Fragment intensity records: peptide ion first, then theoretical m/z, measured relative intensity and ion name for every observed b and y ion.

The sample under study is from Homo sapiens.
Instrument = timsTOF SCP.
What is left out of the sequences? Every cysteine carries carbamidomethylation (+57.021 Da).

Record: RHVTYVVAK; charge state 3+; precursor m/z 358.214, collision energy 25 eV
756.415;58 b6
680.398;65 y6
657.347;81 b5
579.350;63 y5
494.283;94 b4
416.287;99 y4
317.218;100 y3
294.167;85 b2
247.645;98 b4^2

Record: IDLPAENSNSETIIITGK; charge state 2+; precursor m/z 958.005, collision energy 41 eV
1476.754;34 y14
1075.599;67 y10
840.410;100 b8
753.378;84 b7
745.482;55 y7
639.335;75 b6
531.350;69 y5
510.292;61 b5
439.255;72 b4
418.266;53 y4
305.182;83 y3

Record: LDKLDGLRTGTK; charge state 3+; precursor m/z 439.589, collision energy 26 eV
960.547;54 y9
847.463;21 y8
732.436;49 y7
602.338;51 y11^2
585.828;100 b11^2
585.324;32 b5
562.331;51 y5
544.825;59 y10^2
480.777;60 y9^2
470.297;53 b4
406.230;18 y4
366.722;82 y7^2

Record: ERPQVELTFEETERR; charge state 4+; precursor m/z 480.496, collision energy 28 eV
1067.512;27 y8
966.464;37 y7
852.457;39 b7
819.396;18 y6
739.373;15 b6
655.323;47 y10^2
610.331;37 b5
590.801;45 y9^2
561.310;19 y4
534.259;100 y8^2
511.262;91 b4
483.736;70 y7^2
460.263;35 y3
410.201;43 y6^2
370.190;63 b6^2
345.680;65 y5^2
331.220;50 y2

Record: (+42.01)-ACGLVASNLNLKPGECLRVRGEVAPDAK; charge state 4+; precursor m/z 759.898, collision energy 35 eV
1055.065;43 y19^2
941.502;50 y17^2
863.916;9 b16^2
614.297;46 b6
543.260;40 b5
444.191;52 b4
430.230;30 y4
365.193;76 y7^2
331.107;100 b3
274.086;52 b2